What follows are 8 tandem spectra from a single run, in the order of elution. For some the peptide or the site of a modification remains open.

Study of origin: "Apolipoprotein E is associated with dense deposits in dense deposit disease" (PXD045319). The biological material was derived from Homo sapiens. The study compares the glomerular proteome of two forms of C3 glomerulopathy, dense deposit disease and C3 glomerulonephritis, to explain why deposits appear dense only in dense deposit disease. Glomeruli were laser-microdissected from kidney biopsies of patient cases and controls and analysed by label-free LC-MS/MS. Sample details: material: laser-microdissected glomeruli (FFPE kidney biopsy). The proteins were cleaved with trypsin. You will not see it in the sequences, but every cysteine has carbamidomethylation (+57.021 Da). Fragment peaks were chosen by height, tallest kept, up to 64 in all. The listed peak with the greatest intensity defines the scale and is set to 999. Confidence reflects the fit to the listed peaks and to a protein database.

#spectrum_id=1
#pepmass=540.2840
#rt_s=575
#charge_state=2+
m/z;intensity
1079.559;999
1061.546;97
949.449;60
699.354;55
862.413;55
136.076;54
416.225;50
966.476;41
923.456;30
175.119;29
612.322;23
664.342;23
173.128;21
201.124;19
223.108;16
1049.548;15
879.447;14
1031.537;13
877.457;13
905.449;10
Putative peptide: LSYSGRPGSR, high
PTMs: none
Precursor error: +1.4 ppm
Bonds covered: 4 of 9
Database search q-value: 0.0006
Organism: Homo sapiens
Peak assignments:
136.076 → immonium Y
173.128 → a2+
175.119 → y1+
201.124 → b2+
416.225 → y4+
612.322 → y6-NH3+
664.342 → b6+
699.354 → y7-NH3+
862.413 → y8-NH3+
877.457 → a9+
879.447 → y8+
905.449 → b9+
949.449 → y9-NH3+
966.476 → y9+
1079.559 → precursor+

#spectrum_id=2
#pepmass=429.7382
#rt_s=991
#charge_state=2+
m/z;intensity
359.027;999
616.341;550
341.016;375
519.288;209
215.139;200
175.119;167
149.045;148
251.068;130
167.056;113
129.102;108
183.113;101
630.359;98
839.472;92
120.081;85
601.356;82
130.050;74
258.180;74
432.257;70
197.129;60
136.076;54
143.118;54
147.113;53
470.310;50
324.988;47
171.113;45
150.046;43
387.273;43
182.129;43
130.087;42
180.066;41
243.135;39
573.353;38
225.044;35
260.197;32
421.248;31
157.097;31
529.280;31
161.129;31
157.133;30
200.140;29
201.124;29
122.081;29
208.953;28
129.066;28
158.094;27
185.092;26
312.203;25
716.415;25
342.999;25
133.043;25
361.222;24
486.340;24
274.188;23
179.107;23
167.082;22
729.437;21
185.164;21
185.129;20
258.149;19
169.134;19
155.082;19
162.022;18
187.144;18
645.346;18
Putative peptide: ELPSAVSR, very high
PTMs: none
Precursor error: +1.4 ppm
Bonds covered: 6 of 7
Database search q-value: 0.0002
Organism: Homo sapiens
Peak assignments:
158.094 → y1-NH3+
175.119 → y1+
215.139 → a2+
243.135 → b2+
361.222 → y3+
432.257 → y4+
519.288 → y5+
616.341 → y6+
729.437 → y7+

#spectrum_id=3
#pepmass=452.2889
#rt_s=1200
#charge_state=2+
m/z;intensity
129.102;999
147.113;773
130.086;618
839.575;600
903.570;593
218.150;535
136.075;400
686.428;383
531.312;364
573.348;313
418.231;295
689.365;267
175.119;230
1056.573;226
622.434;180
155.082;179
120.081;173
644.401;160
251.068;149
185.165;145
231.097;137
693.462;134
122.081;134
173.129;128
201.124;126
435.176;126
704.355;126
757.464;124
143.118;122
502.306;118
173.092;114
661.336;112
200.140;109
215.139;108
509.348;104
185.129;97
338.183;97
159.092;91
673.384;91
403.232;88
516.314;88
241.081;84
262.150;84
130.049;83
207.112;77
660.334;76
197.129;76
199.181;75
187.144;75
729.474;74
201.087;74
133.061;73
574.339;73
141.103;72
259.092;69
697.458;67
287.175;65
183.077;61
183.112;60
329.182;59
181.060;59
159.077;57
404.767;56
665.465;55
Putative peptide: LKAM[Oxidation]LLAK, high
PTMs: oxidation on M4
Precursor error: +1.0 ppm
Bonds covered: 3 of 7
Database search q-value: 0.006
Organism: Homo sapiens
Peak assignments:
129.102 → y1-H2O+
130.086 → y1-NH3+
147.113 → y1+
200.140 → y2-H2O+
201.124 → y2-NH3+
218.150 → y2+
287.175 → b5++
509.348 → b5-CH4SO+
573.348 → b5+
622.434 → b6-CH4SO+
686.428 → b6+
693.462 → b7-CH4SO+
729.474 → a7+
757.464 → b7+
903.570 → precursor+

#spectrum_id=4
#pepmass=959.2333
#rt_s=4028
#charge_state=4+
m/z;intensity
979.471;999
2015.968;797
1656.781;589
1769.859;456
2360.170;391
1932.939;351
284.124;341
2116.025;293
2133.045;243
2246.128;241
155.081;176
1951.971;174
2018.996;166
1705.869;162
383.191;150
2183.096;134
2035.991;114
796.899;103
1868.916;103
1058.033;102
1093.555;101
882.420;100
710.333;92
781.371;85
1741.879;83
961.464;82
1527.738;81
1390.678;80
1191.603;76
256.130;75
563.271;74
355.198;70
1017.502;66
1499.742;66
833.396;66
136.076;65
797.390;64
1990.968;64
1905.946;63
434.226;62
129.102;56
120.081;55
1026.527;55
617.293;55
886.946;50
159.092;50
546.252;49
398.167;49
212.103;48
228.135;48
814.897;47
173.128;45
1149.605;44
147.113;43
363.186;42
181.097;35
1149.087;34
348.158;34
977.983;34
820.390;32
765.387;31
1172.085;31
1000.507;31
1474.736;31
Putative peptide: LGTIRPSSSVM[Oxidation]NMHEIYTVLNPGEVLPTAFEASEK, moderate / LGTIRPSSSVMNM[Oxidation]HEIYTVLNPGEVLPTAFEASEK, very low
Positional isomers that this scan does not fully resolve.
Organism: Homo sapiens
Peak assignments (best match):
120.081 → immonium F
129.102 → y1-H2O+
136.076 → immonium Y
147.113 → y1+
155.081 → internal PG
212.103 → internal NP
228.135 → internal LN
284.124 → internal PGE
348.158 → internal AFE
363.186 → y3+
383.191 → internal PGEV
398.167 → internal NPGE
434.226 → y4+
546.252 → internal PTAFE
563.271 → y5+
617.293 → internal PTAFEA
710.333 → y6+
781.371 → y7+
820.390 → b15-NH3++
882.420 → y8+
961.464 → y9-H2O+
979.471 → y9+
1017.502 → b18++
1058.033 → b19-H2O++
1172.085 → b21-NH3++
1390.678 → b13+
1474.736 → y14+
1499.742 → a14+
1527.738 → b14+
1656.781 → b15+
1705.869 → b16-CH4SO+
1741.879 → a16+
1769.859 → b16+
1932.939 → b17+
2015.968 → b18-H2O+
2116.025 → b19-NH3+
2133.045 → b19+
2246.128 → b20+
2360.170 → b21+

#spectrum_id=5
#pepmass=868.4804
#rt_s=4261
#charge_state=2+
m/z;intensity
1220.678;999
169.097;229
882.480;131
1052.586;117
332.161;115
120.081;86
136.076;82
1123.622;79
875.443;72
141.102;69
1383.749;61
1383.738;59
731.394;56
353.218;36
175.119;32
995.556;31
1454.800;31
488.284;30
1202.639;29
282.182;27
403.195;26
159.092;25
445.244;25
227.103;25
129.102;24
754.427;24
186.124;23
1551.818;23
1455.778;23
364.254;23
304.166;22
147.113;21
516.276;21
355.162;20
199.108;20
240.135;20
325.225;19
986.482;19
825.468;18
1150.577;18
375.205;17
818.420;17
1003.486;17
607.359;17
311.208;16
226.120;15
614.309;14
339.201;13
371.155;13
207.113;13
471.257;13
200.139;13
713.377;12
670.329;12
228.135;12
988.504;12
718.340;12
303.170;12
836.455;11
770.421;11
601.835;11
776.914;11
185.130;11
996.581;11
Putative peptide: LAPAYPAGLGAFGVYLR, very high
PTMs: none
Precursor error: +0.3 ppm
Bonds covered: 12 of 16
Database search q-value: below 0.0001
Organism: Homo sapiens
Peak assignments:
120.081 → immonium F
136.076 → immonium Y
141.102 → internal AP-CO
169.097 → internal AP
175.119 → y1+
185.130 → b2+
226.120 → internal PAG
228.135 → internal GLG
240.135 → internal APA
282.182 → b3+
304.166 → internal FGV
325.225 → a4+
332.161 → internal PAY
339.201 → internal PAGL
353.218 → b4+
375.205 → internal AFGV
403.195 → internal APAY
488.284 → a5+
516.276 → b5+
607.359 → y5+
754.427 → y6+
825.468 → y7+
836.455 → b9-H2O+
882.480 → y8+
995.556 → y9+
1052.586 → y10+
1123.622 → y11+
1220.678 → y12+
1383.738 → y13+
1454.800 → y14+
1551.818 → y15+
Probable second peptide in the scan: YSFWLTTIPEQSFQGSPSADTLK, 3+, precursor 868.43. Ions: y1+ 147.113, y7+ 731.394, y8+ 818.420, y9+ 875.443, y11+ 1150.577

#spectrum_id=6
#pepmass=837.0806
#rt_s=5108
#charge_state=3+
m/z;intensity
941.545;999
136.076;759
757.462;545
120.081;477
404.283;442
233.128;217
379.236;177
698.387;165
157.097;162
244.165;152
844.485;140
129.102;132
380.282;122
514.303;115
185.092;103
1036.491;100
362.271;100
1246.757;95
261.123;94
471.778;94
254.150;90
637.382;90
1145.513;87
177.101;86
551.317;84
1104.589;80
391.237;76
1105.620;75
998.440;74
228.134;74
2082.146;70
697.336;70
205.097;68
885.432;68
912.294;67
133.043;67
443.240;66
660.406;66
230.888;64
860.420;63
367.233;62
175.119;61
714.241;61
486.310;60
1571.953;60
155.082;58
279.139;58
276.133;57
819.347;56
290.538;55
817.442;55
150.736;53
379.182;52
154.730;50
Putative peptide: GFSGTFQLCFPYYPSPGVLFPK, high
PTMs: only the fixed ones
Precursor error: +0.5 ppm
Bonds covered: 9 of 21
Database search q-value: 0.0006
Organism: Homo sapiens
Peak assignments:
120.081 → immonium F
129.102 → y1-H2O+
133.043 → immonium C(cam)
136.076 → immonium Y
155.082 → internal PG
157.097 → internal GV
177.101 → a2+
185.092 → internal PS
205.097 → b2+
233.128 → internal PY-CO
244.165 → y2+
254.150 → internal PGV
261.123 → internal PY
276.133 → internal FQ
367.233 → internal PGVL
379.236 → y7++
391.237 → y3+
486.310 → y4-H2O+
514.303 → internal PGVLF
551.317 → internal PSPGVL
660.406 → y6+
757.462 → y7+
844.485 → y8+
941.545 → y9+
998.440 → b9+
1145.513 → b10+

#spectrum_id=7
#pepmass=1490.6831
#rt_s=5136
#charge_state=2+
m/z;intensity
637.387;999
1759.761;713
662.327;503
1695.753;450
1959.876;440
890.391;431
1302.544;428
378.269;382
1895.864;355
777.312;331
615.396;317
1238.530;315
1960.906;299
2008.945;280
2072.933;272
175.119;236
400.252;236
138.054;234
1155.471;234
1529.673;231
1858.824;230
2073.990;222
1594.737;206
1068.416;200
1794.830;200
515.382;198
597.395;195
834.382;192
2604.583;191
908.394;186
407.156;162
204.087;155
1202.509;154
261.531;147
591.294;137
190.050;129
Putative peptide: YDQATDTILTVTENIFSSM[Oxidation]GDAGEMVR, high
PTMs: oxidation on M19
Precursor error: +1.3 ppm
Bonds covered: 12 of 26
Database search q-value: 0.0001
Organism: Homo sapiens
Peak assignments:
175.119 → y1+
407.156 → b3+
591.294 → y5+
662.327 → y6+
777.312 → b7-H2O+
834.382 → y8+
890.391 → b8-H2O+
908.394 → b8+
1155.471 → y11+
1302.544 → y12+
1529.673 → y14+
1695.753 → y16-CH4SO+
1759.761 → y16+
1794.830 → y17-CH4SO+
1858.824 → y17+
1959.876 → y18+

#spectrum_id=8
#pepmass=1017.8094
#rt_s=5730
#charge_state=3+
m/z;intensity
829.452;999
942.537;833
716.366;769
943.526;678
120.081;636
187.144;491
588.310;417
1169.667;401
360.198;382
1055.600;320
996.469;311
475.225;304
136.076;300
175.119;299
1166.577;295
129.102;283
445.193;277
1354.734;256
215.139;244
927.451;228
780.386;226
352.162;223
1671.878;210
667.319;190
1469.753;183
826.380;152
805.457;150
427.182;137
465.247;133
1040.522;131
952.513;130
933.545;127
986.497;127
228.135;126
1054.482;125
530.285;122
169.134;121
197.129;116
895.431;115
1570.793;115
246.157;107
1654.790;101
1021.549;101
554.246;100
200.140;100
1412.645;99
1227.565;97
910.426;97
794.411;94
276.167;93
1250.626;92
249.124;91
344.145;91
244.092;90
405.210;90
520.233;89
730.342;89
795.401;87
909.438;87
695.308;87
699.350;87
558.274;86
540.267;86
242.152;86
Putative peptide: FTLEDSYDLNSILQDMGITDIFDETR, high
PTMs: none
Precursor error: -0.1 ppm
Bonds covered: 11 of 25
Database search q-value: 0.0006
Organism: Homo sapiens
Peak assignments:
120.081 → immonium F
136.076 → immonium Y
175.119 → y1+
249.124 → b2+
276.167 → y2+
405.210 → y3+
445.193 → internal LEDS
520.233 → y4+
780.386 → y6+
895.431 → y7+
927.451 → y16++
996.469 → y8+
1166.577 → y10+
1412.645 → y12+